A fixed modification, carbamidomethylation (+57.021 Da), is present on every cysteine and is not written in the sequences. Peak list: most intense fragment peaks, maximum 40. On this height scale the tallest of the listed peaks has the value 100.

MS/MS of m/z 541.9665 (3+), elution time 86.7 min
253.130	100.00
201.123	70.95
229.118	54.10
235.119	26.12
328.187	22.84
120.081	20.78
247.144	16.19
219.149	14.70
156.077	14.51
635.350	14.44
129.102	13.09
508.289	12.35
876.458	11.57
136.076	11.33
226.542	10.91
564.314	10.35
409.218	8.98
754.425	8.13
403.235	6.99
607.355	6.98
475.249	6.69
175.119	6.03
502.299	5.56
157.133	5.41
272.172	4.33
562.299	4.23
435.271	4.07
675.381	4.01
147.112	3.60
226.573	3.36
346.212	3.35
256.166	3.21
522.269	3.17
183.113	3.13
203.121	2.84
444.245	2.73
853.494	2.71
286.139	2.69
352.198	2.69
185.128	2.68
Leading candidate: IREYLSNLAELFR (prob. 0.60) / IREYLSNIAELFR (prob. 0.35)
Mass alone cannot separate the I and L versions.
Measured neutral mass: 1622.878 Da
Annotated peaks under the best match:
120.081 → imm(F)
136.076 → imm(Y)
175.119 → y1
435.271 → y3
562.299 → b4
564.314 → y4
635.350 → y5
675.381 → b5
876.458 → b7

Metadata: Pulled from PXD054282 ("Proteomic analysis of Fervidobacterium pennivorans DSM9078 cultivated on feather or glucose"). Taxon: Fervidobacterium pennivorans DSM 9078. Conditions of this sample: strain: DSM 9078; genome: CP003260. Proteolysis: trypsin. Instrument = Orbitrap Exploris 480.